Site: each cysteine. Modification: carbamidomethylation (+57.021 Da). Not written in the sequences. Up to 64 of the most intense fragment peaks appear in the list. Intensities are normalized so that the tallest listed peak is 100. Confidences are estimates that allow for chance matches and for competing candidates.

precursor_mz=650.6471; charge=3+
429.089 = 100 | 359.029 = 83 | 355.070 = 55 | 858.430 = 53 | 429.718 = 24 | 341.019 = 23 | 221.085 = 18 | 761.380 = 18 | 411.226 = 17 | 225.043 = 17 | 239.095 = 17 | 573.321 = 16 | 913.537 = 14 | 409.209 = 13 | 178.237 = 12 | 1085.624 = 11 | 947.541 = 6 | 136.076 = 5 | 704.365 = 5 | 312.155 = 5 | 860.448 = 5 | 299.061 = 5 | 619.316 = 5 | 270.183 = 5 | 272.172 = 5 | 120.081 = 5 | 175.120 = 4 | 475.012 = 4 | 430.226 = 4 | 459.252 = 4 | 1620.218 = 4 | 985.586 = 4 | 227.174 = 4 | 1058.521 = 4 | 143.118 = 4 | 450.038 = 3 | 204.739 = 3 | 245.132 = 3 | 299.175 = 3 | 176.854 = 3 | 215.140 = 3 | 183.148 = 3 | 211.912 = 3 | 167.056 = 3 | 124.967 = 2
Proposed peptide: MLGNPYSSLEPGMGPLMR - probable
Formula: C84H136N22O25S3
Mass error: -0.7 ppm
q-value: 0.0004
Residues whose order the peaks leave open: M1-L2, G3-E10, G14-M17
Fragment annotation: Y immonium 136.076; y1 175.120; b2 245.132; y8²⁺ 429.718; y5 573.321; y6 704.365; y7 761.380; y8 858.430

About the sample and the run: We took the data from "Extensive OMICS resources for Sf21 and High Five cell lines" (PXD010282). The study's record names Spodoptera frugiperda and Trichoplusia ni. Conditions of this sample: strain: High Five; material: cells; extract: tryptic peptides, high pH reversed-phase prefractionated; method: MaxQuant Andromeda peak list, HCD FTMS. The digestion used trypsin. Charge deconvolution was applied to those fragments whose charge was readable.